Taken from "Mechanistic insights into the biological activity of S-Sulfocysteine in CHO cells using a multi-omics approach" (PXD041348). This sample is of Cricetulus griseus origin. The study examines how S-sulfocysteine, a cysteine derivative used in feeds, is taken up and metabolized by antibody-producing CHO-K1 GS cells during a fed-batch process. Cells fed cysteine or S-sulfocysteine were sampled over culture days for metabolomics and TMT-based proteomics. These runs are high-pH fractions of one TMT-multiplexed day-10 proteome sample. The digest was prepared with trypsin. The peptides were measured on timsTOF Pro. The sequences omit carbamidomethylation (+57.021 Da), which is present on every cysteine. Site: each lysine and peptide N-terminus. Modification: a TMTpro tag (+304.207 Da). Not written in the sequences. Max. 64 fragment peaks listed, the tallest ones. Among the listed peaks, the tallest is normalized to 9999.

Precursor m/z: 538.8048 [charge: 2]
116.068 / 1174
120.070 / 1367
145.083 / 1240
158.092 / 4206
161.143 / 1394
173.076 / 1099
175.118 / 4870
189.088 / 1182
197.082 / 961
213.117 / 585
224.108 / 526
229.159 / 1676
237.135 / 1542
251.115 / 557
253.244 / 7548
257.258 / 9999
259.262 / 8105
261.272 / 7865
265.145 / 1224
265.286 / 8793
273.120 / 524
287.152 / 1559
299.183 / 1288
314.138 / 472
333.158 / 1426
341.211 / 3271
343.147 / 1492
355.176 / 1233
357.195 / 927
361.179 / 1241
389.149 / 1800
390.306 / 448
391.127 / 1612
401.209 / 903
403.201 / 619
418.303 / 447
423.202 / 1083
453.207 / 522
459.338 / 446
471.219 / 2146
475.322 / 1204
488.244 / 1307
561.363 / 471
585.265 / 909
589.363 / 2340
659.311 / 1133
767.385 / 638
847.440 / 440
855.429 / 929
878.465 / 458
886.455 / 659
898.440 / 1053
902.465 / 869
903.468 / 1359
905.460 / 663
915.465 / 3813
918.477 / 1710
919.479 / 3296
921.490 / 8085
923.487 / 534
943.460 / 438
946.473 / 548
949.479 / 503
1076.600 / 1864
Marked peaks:
y1 +R	175.118
y4 +PTD	488.244
y6 +GN	659.311
b1 +L	418.303
b2 +G	475.322
b3 +N	589.363
y1-NH3	158.092
y2-NH3	273.120
y4-NH3	471.219
y5-NH3	585.265
a1	390.306
a3	561.363
parent	1076.600
Hits:
  LGNPTDR 90%
Calculated monoisotopic mass: 1075.5947 Da; Error: +0.4 ppm; Explained intensity: 18%; Order not shown by the fragments: P4-D6